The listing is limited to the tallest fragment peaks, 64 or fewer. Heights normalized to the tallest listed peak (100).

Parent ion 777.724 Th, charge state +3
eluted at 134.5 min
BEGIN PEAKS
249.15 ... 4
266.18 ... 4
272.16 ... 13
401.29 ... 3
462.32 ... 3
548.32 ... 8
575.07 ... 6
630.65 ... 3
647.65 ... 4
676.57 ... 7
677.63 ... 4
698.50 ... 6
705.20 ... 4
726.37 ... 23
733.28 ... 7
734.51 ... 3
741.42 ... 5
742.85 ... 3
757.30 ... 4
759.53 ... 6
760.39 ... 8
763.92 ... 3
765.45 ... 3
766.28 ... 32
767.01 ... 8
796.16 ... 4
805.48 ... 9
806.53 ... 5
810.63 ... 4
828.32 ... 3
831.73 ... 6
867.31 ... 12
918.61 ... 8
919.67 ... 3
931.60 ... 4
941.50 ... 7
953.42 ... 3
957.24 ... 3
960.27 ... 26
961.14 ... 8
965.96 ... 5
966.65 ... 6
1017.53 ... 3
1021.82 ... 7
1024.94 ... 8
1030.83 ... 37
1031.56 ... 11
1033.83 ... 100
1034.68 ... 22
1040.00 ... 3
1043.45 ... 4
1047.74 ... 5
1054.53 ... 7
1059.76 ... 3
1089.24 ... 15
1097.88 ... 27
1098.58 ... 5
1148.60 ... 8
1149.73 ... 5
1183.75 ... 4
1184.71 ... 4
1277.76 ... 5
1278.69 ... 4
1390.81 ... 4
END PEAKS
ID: HQFGEAASLLETEIEKFEPR, very high, 99%
Modified residues: none | Protein: Septation ring formation regulator EzrA (ezrA, A6QHQ1) | Location: 161-180 | Measured neutral mass: 2330.150 Da | Residues whose order the peaks leave open: S8-L9, E15-K16, P19-R20
Interpreted peaks:
- y2, 272.16
- y3, 401.29
- y4, 548.32
- y6, 805.48
- y7, 918.61
- y8, 1047.74
- y9, 1148.60
- y10, 1277.76
- y11, 1390.81
- y13^2, 796.16
- y14^2, 831.73
- y15^2, 867.31
- y16^2, 931.60
- y17^2, 960.27
- y18^2, 1033.83
- y19^2, 1097.88
- b2, 266.18
- b7, 741.42
- b9, 941.50
- b10, 1054.53
- b11, 1183.75
- b14^2, 763.92
- b17^2, 965.96
- b18^2, 1030.83
- b2-NH3, 249.15
- y19-H2O^3 or y19-NH3^3, 726.37
- y18-H2O^2 or y18-NH3^2, 1024.94
- y6+i, 806.53
- y7+i, 919.67
- y9+i, 1149.73
- y10+i, 1278.69

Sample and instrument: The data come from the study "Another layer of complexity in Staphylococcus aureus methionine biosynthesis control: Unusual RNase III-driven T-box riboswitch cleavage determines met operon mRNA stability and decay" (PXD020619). The sample was sourced from Staphylococcus aureus subsp. aureus str. Newman. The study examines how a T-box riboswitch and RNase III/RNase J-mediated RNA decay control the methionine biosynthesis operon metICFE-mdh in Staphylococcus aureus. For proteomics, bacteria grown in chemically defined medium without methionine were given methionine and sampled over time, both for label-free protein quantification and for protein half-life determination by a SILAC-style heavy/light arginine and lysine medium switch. Proteins were cut into peptides with trypsin. These are CID spectra. The fragment scans are low resolution (about ±0.5 m/z).